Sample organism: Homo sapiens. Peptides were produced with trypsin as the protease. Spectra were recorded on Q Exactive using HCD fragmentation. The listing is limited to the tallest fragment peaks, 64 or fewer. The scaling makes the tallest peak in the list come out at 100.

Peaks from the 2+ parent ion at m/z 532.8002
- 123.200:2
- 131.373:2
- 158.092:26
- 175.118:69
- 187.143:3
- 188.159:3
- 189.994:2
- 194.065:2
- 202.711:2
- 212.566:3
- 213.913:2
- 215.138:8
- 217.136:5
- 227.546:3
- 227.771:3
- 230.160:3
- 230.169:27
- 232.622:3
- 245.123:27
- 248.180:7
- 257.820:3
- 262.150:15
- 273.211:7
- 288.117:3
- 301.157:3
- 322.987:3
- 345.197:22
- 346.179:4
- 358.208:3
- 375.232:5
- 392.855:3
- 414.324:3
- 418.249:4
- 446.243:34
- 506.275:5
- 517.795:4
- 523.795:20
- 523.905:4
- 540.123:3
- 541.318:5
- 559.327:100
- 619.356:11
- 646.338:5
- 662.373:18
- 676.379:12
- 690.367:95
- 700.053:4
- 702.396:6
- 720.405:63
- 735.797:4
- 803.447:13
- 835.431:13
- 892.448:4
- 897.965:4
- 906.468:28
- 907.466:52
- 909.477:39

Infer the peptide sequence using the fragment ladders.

The precursor is at m/z 532.8002, its charge is 2+, and its neutral mass is 1063.586 Da.

The y ions, taken from the C-terminus, build up from water plus a proton (19.018):
y1 175.118: +156.100 = R
y2 262.150: +87.032 = S
y3 375.232: +113.082 = L/I
y4 506.275: +131.043 = M
y5 619.356: +113.081 = L/I
y6 720.405: +101.049 = T
Final y -> MH+: 344.19 = D with the terminal +229.16

b ladder, read from the N-terminal end, beginning with a proton (1.007):
b1 345.197: +344.190 = D with the terminal +229.16
b2 446.243: +101.046 = T
b3 559.327: +113.084 = L/I
b4 690.367: +131.040 = M
b5 803.447: +113.080 = L/I
MH+ minus water minus the last b ion: 243.14 = perhaps R + S (order unknown)

The matching peptide is [TMT6plex]-DTLMISR; 1063.590 Da is its calculated mass. The steps do not tell L from I, so the letters chosen there are not shown by the ladders.

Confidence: almost certain, 99%
Fragment assignments: 175.118 y1 +R; 262.150 y2 +S; 375.232 y3 +I; 506.275 y4 +M; 619.356 y5 +L; 720.405 y6 +T; 345.197 b1 +[TMT6plex]-D; 446.243 b2 +T; 559.327 b3 +L; 690.367 b4 +M; 803.447 b5 +I; 158.092 y1-17; 245.123 y2-17; 358.208 y3-17; 702.396 y6-18; 541.318 b3-18; 418.249 a2; 662.373 a4; 523.795 precursor-18^2+; 187.143 int TL-28; 215.138 int TL; 346.179 int TLM; 230.169 tag ion